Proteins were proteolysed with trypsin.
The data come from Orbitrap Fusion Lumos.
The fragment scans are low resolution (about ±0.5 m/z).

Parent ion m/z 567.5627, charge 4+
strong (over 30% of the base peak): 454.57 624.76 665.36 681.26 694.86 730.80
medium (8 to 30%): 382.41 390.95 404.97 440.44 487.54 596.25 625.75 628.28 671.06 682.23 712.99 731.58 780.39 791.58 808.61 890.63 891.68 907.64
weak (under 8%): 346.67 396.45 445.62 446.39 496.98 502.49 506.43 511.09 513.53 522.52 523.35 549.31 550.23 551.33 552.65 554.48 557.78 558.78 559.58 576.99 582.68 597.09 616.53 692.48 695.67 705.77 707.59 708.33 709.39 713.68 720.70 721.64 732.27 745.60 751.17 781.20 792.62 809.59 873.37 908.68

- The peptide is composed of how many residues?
  A total of 19 residues.

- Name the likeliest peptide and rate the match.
  WAQHWVVIGFNALEEIVKK
ID confidence: 0.99
Not ruled out: -

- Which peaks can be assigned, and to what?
  y12(2+) 681.26, y11(2+) 624.76, y13(2+) 730.80, y18(3+) 694.86, b7(2+) or y12(3+) 454.57, y14(2+) 780.39, y17(3+) 671.06, b7-NH3 890.63, y10(2+) 596.25, b6-NH3 791.58, y4 487.54, b6 808.61, b6(2+) 404.97, b7 907.64, y16(3+) 628.28, b7-NH3+i 891.68, b7+i 908.68, b6+i 809.59, y6 745.60, b6-NH3+i 792.62, b4 523.35, y9(2+) 522.52, y5 616.53

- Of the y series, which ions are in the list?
  y4, y5, y6, y9, y10, y11, y12, y13, y14, y16, y17 and y18.

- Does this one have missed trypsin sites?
  The missed-cleavage count is 1, with no cut after K18.

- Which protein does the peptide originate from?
  Glutathione transferase (SELMODRAFT_272014, D8SZ31), residues 128 to 146; it is shared, with other genes numbering 1.